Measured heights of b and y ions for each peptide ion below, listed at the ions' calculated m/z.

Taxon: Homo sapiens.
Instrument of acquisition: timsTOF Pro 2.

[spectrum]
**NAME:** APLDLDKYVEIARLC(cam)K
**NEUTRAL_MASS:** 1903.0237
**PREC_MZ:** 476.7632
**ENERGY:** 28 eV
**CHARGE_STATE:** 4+
m/z|интенсивность|отнесение
282.181|0.36|b3
307.143|0.83|y2
445.250|1.00|y7²⁺
494.784|0.60|y8²⁺
576.316|0.61|y9²⁺
576.329|0.35|y4
640.363|0.48|y10²⁺
647.366|0.36|y5
697.877|0.41|y11²⁺
753.414|0.09|b7
754.419|0.64|y12²⁺
760.450|0.33|y6
811.932|0.53|y13²⁺
868.474|0.21|y14²⁺
889.492|0.52|y7
988.561|0.25|y8
1144.589|0.29|b10
1151.624|0.27|y9

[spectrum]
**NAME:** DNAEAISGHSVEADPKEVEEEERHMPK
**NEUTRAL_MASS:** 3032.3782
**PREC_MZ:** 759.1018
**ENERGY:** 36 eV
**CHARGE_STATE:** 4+
m/z|интенсивность|отнесение
301.114|0.30|b3
375.206|0.39|y3
430.157|0.42|b4
463.729|1.00|y7²⁺
614.278|0.21|b6
706.827|0.38|y11²⁺
758.332|0.47|b8
819.401|0.17|y13²⁺
895.390|0.62|b9
912.433|0.72|y15²⁺
926.451|0.39|y7
976.955|0.12|y16²⁺
1070.005|0.24|y18²⁺
1283.605|0.25|y10

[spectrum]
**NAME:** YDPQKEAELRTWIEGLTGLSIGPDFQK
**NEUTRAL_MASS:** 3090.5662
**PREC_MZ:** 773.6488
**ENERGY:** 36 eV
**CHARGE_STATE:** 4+
m/z|интенсивность|отнесение
275.171|0.16|y2
279.098|0.11|b2
317.663|0.21|y5²⁺
402.716|0.16|y7²⁺
422.240|0.02|y3
446.232|0.25|y8²⁺
537.267|0.17|y4
581.809|0.21|y11²⁺
632.304|0.14|b5
634.320|0.46|y5
666.333|0.21|b11²⁺
691.341|1.00|y6
759.373|0.21|b12²⁺
761.346|0.08|b6
787.925|0.17|y15²⁺
804.425|0.55|y7
815.915|0.20|b13²⁺
880.965|0.14|y16²⁺
891.457|0.25|y8
908.947|0.19|b15²⁺
961.426|0.11|b8
965.489|0.17|b16²⁺
1004.541|0.07|y9
1016.013|0.18|b17²⁺
1044.523|0.23|b18²⁺
1061.563|0.13|y10
1101.066|0.47|b19²⁺
1144.582|0.30|b20²⁺
1162.610|0.10|y11
1201.124|0.09|b21²⁺
1230.611|0.11|b10
1230.642|0.13|y22²⁺
1331.659|0.14|b11
1335.674|0.15|b24²⁺

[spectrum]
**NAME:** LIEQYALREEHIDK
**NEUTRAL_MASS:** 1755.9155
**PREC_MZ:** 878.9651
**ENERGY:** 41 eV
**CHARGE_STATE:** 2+
m/z|интенсивность|отнесение
262.140|0.75|y2
356.218|0.77|b3
375.224|0.30|y3
512.283|1.00|y4
641.325|0.46|y5
647.340|0.27|b5
718.377|0.56|b6
831.461|0.57|b7
1110.590|0.25|y9
1245.647|0.34|b10
1382.706|0.38|b11

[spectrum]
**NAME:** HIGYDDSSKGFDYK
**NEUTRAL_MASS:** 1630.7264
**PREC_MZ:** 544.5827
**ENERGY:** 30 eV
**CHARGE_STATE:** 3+
m/z|интенсивность|отнесение
251.150|0.20|b2
308.172|0.22|b3
310.176|0.96|y2
422.714|0.31|y7²⁺
425.203|0.15|y3
466.230|0.45|y8²⁺
471.235|0.43|b4
502.228|0.18|b9²⁺
523.743|0.57|y9²⁺
530.738|0.15|b10²⁺
572.271|0.16|y4
581.257|0.24|y10²⁺
586.262|0.52|b5
604.273|0.24|b11²⁺
629.293|1.00|y5
661.786|0.53|b12²⁺
662.788|0.15|y11²⁺
691.299|0.67|y12²⁺
701.289|0.93|b6
743.318|0.06|b13²⁺
747.841|0.33|y13²⁺
757.388|0.19|y6
788.321|0.27|b7
844.420|0.29|y7
875.353|0.33|b8
931.452|0.14|y8
1003.448|0.08|b9
1046.479|0.31|y9
1060.469|0.10|b10
1161.506|0.10|y10
1322.565|0.15|b12
1381.591|0.12|y12

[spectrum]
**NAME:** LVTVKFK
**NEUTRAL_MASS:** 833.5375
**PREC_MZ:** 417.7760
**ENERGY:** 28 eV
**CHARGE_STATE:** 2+
m/z|интенсивность|отнесение
422.276|1.00|y3
521.345|0.42|y4
622.392|0.81|y5
688.439|0.66|b6
721.461|0.74|y6

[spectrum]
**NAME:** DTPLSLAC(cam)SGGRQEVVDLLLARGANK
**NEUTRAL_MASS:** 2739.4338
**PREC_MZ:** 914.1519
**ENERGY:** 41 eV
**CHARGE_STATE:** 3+
m/z|интенсивность|отнесение
514.251|0.90|b5
535.819|1.00|y10²⁺
545.315|0.31|y5
627.335|0.49|b6
729.437|0.45|y7
786.378|0.61|b15²⁺
835.912|0.53|b16²⁺
842.521|0.59|y8
858.403|0.81|b8
1022.042|0.52|y19²⁺
1057.560|0.34|y20²⁺
1070.632|0.37|y10
1114.102|0.55|y21²⁺
1157.618|0.60|y22²⁺
1169.700|0.59|y11
1214.161|0.60|y23²⁺
1240.650|0.34|b24²⁺
1262.687|0.74|y24²⁺
1297.671|0.53|b25²⁺

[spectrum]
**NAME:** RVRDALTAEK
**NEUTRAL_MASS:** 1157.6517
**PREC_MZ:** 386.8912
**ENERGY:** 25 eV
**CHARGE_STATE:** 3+
m/z|интенсивность|отнесение
256.177|0.73|b2
264.156|0.75|b4²⁺
276.155|0.10|y2
406.741|1.00|b7²⁺
442.259|0.99|b8²⁺
448.240|0.42|y4
506.780|0.83|b9²⁺
561.324|0.36|y5
883.511|0.26|b8